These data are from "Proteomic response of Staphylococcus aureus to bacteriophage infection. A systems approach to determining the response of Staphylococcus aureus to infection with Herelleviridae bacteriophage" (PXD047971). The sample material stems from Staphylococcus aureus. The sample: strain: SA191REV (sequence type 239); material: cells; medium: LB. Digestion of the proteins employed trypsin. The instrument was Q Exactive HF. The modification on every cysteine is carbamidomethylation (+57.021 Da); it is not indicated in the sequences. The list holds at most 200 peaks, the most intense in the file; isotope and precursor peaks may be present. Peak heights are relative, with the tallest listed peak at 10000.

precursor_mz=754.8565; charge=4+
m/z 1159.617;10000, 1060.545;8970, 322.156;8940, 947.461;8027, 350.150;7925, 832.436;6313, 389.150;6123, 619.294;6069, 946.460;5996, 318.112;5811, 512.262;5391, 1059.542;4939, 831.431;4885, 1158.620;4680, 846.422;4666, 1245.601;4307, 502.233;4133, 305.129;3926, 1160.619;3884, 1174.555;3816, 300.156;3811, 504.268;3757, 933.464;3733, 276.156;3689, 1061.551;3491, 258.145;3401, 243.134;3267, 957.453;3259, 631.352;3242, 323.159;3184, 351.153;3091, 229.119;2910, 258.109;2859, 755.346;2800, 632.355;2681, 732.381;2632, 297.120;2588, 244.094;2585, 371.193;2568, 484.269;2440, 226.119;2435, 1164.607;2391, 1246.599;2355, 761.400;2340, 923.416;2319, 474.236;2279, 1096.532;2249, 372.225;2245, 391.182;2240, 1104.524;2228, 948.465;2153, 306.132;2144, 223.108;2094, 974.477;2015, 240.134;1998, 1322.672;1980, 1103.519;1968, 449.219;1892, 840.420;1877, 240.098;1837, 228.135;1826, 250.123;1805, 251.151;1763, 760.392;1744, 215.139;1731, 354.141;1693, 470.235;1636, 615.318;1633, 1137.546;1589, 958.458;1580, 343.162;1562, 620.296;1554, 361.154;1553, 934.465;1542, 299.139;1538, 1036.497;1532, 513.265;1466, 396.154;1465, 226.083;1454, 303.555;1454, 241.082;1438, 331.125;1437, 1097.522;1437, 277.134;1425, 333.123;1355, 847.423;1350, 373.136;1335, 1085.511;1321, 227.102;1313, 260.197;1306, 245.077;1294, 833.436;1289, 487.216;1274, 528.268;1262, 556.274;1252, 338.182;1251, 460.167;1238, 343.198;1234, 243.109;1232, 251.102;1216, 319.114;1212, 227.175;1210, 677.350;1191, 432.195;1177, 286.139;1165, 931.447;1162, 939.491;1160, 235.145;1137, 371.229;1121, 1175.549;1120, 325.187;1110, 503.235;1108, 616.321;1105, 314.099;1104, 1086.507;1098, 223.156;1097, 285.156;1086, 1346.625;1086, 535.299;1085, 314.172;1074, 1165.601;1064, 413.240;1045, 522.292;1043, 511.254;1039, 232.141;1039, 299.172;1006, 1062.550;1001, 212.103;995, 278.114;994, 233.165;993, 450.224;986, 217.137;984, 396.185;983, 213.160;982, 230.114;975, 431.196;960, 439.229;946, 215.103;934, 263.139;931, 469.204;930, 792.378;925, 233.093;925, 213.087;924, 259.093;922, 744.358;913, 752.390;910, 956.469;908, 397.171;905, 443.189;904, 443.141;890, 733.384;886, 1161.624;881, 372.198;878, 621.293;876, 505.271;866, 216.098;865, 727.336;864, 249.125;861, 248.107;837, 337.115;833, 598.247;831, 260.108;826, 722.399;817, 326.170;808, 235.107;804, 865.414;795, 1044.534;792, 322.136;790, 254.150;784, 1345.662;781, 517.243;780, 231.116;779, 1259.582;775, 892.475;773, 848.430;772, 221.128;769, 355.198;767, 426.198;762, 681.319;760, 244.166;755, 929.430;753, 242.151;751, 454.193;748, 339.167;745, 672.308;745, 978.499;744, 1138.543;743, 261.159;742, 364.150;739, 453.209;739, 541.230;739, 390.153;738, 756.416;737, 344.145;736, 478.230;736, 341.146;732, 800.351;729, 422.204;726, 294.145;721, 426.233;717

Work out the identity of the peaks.
- y2 +EK, 276.156
- y3 +D, 391.182
- y4 +L, 504.268
- y5 +D, 619.294
- y6 +I, 732.381
- y7 +N, 846.422
- y8 +Q, 974.477
- y9 +E, 1103.519
- y10 +A, 1174.555
- y11 +A, 1245.601
- b3 +MAD, 318.112
- b4 +A, 389.150
- b5 +I, 502.233
- b6 +L, 615.318
- b7 +E, 744.358
- b9 +GQ, 929.430
- y2-H2O, 258.145
- y8-H2O, 956.469
- y8-NH3, 957.453
- y9-H2O, 1085.511
- a4, 361.154
- a5, 474.236
- VAA internal, 242.151
- ADA internal, 258.109
- QGV internal, 285.156
- DAI internal, 300.156
- SNE internal, 331.125
- NID internal, 343.162
- DLD internal, 344.145
- ADAI internal, 371.193
- NEE internal, 373.136
- DAIL internal, 413.240
- EGQQ internal, 443.189
- SNEE internal, 460.167
- b3 iso1, 319.114
- ADAI internal iso1, 372.198
- b4 iso1, 390.153
- b5 iso1, 503.235
- y4 iso1, 505.271
- b6 iso1, 616.321
- y5 iso1, 620.296
- y6 iso1, 733.384
- y7 iso1, 847.423
- y7 iso2, 848.430
- y8-NH3 iso1, 958.458
- y9-H2O iso1, 1086.507
- y9 iso1, 1104.524
- y10 iso1, 1175.549
- y11 iso1, 1246.599

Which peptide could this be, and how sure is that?
MADAILEGQQGVSNEEVAAEQNIDLDEK
Certainty: firm
Probably mixed in: WYVIDAEGQTLGR [z=2] - y2 232.141, b2 350.150, b3 449.219, y6 631.352, y7 760.392, y8 831.431, y9 946.460, y10 1059.542, y11 1158.620